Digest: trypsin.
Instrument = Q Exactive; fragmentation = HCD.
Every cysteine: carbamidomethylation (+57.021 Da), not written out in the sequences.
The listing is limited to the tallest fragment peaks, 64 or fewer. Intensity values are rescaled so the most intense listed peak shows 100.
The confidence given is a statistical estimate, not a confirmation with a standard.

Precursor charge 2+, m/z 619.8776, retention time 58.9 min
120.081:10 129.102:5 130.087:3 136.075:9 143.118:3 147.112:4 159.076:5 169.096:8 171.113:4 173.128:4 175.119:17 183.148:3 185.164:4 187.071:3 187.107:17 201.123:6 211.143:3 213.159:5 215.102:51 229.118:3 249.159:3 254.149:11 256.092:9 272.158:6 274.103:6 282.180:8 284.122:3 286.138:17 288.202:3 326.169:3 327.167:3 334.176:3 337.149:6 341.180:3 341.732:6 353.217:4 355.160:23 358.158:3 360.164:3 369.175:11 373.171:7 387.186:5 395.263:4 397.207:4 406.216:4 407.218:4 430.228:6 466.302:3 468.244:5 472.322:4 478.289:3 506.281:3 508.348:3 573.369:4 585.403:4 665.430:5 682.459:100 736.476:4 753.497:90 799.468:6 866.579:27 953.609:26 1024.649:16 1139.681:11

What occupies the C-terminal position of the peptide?
Arginine [R].

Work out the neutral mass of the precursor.
1237.741 Da, where the mass equals 2 times (m/z − 1.00728).

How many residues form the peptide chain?
The peptide has 12 residues.

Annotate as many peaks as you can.
y1+	175.119
y2+	288.202
y4+	472.322
y5+	585.403
y6+	682.459
y6++	341.732
y7+	753.497
y8+	866.579
y9+	953.609
y10+	1024.649
y11+	1139.681
b2+	215.102
b3+	286.138
b4+	373.171
y6-NH3+	665.430
y7-NH3+	736.476
b4-H2O+	355.160
b5-H2O+	468.244
a2+	187.107
internal-AS	159.076
internal-AP	169.096
internal-SI-CO	173.128
internal-PL-CO	183.148
internal-DA	187.071
internal-SI	201.123
internal-PL	211.143
internal-ASI-H2O	254.149
internal-DAS-H2O	256.092
internal-ASI	272.158
internal-DAS	274.103
internal-IAP	282.180
internal-APLA	353.217
internal-DASI	387.186
internal-IAPL	395.263
internal-PLALL	508.348

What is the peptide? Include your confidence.
#1 VDASIAPLALLR (prob. 99%)